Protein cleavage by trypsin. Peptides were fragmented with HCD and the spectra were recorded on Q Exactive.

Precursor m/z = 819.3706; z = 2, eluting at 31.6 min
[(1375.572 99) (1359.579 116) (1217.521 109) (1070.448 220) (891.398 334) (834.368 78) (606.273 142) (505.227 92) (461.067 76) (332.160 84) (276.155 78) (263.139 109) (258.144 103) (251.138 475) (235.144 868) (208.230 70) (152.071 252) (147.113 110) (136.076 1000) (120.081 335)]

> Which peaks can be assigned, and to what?
147.113 = y1; 276.155 = y2; 505.227 = y4; 606.273 = y5; 891.398 = y8; 263.139 = b2; 258.144 = y2-H2O; 332.160 = b3-H2O; 235.144 = a2; 120.081 = immonium F; 136.076 = immonium Y

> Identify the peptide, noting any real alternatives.
YVSSFYGDLTNDEK (99%)

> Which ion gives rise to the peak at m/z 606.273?
The peak at m/z 606.273 is y5: the last 5 residues (TNDEK), charge 1+.

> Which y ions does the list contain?
y1, y2, y4, y5 and y8.

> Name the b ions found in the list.
b2.

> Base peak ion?
The peak at m/z 136.076 is immonium Y: the immonium ion of tyrosine.